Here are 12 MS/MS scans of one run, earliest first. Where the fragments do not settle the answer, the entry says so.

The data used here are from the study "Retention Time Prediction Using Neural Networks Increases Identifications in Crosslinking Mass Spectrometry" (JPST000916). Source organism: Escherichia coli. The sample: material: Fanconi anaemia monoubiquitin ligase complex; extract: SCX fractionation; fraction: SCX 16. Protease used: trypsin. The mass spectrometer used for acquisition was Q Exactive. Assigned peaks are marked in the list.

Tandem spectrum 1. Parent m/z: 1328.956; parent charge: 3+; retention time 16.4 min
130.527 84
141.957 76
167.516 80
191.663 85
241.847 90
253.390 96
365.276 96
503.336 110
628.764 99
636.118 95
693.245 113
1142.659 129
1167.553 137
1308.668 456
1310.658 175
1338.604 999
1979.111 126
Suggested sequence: no peptide assigned
Precursor neutral mass: 3983.846 Da

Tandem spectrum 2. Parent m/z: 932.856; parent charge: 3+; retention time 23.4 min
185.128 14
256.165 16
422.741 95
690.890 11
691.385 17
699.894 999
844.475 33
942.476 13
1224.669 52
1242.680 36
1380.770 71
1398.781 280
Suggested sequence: unidentified
Precursor neutral mass: 2795.546 Da

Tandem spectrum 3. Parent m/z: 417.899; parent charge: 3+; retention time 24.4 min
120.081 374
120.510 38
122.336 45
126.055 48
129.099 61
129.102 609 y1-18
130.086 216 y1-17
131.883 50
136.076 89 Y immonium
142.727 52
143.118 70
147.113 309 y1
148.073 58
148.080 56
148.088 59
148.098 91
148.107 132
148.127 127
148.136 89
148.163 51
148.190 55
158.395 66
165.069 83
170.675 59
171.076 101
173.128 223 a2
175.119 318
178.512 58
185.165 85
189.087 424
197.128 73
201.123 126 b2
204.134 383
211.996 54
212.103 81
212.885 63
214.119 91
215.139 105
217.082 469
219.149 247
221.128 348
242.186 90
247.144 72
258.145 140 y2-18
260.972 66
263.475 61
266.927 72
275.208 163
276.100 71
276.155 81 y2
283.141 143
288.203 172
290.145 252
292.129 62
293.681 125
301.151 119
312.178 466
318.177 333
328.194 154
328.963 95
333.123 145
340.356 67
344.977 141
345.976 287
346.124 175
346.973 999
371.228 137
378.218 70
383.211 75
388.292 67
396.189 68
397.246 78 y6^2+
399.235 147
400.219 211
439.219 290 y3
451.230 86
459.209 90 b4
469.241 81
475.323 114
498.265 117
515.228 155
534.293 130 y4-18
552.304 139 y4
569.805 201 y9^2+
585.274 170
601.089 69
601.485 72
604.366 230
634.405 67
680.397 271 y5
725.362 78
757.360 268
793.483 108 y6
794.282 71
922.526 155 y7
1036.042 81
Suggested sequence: ISEEIKIYEK, 0.99
Theoretical neutral mass: 1250.6758 Da | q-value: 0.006 | Source protein: Serine/threonine kinase YeaG (yeaG, P0ACY5) | Precursor neutral mass: 1250.675 Da

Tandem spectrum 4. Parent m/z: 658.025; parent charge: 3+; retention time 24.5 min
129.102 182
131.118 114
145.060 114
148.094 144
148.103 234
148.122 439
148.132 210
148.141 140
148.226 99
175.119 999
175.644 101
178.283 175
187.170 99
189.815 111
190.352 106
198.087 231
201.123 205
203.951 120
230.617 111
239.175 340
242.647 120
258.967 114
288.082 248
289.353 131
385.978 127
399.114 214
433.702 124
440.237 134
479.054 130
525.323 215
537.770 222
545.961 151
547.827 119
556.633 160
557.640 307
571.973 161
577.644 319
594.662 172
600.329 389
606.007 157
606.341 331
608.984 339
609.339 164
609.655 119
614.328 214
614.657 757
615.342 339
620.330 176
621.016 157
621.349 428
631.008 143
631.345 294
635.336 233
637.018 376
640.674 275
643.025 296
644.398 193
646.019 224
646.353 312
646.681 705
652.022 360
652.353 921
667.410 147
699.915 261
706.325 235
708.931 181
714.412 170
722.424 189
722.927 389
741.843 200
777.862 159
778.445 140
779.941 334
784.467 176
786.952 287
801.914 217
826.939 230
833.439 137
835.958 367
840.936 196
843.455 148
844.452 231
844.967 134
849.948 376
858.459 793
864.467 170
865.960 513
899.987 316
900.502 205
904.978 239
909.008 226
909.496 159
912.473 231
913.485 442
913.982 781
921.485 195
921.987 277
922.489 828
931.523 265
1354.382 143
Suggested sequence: unidentified
Precursor neutral mass: 1971.053 Da

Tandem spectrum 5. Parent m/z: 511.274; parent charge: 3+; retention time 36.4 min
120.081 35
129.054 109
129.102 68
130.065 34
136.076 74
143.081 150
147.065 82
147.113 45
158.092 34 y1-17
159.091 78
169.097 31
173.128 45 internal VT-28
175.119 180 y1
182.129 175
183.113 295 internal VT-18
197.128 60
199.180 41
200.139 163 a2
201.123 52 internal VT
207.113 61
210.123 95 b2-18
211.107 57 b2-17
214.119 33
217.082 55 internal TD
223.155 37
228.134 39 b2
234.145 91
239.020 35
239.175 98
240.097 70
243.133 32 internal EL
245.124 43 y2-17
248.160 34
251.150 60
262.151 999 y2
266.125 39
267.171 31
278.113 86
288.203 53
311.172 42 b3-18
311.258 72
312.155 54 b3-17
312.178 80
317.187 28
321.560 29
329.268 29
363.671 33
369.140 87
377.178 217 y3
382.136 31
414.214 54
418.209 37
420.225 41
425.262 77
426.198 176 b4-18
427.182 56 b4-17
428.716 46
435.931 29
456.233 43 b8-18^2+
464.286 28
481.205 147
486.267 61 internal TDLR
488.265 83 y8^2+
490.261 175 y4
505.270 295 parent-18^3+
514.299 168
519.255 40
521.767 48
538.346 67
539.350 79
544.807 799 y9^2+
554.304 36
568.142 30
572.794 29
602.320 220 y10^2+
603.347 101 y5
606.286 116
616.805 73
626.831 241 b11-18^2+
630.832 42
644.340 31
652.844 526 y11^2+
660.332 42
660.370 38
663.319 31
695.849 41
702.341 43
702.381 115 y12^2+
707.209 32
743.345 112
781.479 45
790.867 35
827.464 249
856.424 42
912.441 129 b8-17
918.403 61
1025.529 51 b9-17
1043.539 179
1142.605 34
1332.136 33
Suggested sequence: QVTDLRSELLDSR, 0.99
Theoretical neutral mass: 1530.8002 Da | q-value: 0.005 | Source protein: Glutamate decarboxylase beta (gadB, P69911) | Precursor neutral mass: 1530.800 Da

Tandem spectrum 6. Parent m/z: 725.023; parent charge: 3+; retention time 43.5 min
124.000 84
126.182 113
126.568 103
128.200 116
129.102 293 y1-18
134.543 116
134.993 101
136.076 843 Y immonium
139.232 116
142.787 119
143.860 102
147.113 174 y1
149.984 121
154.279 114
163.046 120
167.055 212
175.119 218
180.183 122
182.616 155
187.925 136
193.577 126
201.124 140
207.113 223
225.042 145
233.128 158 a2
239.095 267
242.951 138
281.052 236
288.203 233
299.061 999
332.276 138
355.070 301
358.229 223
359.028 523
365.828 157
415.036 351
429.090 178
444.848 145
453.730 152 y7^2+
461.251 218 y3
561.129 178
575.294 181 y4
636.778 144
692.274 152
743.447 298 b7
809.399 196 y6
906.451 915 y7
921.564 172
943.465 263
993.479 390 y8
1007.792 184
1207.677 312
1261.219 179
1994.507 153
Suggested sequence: YPGKLLAYNC[Carbamidomethyl]SPSFNWQK, 0.90
Theoretical neutral mass: 2172.0462 Da | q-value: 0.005 | Source protein: Isocitrate lyase (aceA, P0A9G6) | Precursor neutral mass: 2172.047 Da

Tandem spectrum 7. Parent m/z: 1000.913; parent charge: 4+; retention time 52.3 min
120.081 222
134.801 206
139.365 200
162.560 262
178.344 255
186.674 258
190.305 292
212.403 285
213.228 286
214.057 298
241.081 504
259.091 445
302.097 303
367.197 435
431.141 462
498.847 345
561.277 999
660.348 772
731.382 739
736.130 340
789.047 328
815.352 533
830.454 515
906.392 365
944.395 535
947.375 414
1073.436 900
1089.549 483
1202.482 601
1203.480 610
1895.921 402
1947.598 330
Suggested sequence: not identified
Precursor neutral mass: 3999.623 Da

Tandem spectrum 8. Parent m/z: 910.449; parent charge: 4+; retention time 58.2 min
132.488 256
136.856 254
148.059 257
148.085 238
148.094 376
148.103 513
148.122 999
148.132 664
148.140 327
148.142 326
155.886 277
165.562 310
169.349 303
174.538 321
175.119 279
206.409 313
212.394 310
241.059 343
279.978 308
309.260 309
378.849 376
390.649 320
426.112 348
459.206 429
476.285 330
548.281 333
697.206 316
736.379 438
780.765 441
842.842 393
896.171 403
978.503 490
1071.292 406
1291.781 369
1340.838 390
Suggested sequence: unassigned
Precursor neutral mass: 3637.767 Da

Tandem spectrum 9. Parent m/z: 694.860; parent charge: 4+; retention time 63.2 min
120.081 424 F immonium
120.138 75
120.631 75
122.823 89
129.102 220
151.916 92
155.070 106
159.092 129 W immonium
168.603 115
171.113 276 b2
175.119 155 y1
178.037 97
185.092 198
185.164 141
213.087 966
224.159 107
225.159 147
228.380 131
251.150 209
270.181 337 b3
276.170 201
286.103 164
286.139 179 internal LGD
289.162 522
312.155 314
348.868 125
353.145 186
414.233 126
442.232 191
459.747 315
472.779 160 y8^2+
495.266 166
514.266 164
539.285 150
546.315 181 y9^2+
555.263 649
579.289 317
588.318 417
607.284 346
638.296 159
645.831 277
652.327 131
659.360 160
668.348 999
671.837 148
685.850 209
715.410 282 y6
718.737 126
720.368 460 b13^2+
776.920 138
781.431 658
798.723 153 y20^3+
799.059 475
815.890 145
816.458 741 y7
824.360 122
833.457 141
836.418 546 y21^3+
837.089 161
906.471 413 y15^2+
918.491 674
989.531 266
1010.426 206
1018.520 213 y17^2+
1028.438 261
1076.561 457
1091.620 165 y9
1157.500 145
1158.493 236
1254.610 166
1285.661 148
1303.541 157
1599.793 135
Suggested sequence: LGVLGDWSHPYLTMDFKTEANIIR, 0.90
Theoretical neutral mass: 2775.4054 Da | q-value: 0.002 | Source protein: Isoleucine--tRNA ligase (ileS, Q8XA49) | Precursor neutral mass: 2775.411 Da

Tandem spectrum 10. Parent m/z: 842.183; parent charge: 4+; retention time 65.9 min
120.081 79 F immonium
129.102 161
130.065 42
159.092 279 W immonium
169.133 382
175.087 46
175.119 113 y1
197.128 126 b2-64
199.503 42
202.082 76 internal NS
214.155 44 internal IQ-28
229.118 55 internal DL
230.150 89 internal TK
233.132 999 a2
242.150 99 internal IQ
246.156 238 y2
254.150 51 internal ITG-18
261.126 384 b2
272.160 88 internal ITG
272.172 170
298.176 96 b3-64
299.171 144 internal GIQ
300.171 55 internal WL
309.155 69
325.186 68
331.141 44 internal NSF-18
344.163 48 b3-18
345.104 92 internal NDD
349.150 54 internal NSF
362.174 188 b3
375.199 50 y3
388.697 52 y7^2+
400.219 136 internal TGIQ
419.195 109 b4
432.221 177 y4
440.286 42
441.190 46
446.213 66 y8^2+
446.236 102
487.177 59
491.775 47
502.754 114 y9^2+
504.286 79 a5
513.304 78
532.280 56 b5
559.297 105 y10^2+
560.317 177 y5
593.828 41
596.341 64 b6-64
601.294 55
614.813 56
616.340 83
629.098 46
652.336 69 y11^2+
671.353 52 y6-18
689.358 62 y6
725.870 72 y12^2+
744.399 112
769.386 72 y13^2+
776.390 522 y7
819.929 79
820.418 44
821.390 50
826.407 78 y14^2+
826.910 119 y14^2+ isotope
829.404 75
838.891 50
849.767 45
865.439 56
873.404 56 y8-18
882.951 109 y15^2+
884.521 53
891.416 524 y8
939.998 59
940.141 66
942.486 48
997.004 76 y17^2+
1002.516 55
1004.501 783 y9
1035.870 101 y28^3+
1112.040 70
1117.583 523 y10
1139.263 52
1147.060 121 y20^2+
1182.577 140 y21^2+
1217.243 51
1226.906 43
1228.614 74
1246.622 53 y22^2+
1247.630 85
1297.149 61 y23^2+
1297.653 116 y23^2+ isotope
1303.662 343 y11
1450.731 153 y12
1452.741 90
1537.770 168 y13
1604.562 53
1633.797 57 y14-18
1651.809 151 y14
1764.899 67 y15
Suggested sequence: M[Oxidation]ITGIQITKAANDDLLNSFWLLDSEKGEAR, 0.99
Theoretical neutral mass: 3364.6973 Da | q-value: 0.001 | Source protein: Autonomous glycyl radical cofactor (grcA, P68067) | Precursor neutral mass: 3364.703 Da

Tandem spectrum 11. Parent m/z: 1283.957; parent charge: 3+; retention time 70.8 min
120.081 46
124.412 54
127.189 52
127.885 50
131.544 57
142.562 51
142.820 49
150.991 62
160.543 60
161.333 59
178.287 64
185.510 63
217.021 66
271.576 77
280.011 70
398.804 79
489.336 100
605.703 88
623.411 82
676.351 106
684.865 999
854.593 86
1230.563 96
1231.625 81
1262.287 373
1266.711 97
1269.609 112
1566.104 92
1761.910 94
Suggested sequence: no confident match
Precursor neutral mass: 3848.849 Da

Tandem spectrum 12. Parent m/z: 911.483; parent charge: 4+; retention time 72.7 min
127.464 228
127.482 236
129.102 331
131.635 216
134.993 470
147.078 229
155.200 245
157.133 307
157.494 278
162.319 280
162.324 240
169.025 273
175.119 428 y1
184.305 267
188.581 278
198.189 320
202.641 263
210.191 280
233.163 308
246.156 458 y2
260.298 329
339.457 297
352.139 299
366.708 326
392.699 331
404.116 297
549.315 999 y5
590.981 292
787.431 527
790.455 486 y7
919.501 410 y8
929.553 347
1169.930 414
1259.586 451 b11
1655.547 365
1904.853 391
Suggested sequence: VEEDRPTLGFDIDGVVIKVNSLAQQEQLGFVAR, 0.60
Precursor neutral mass: 3641.903 Da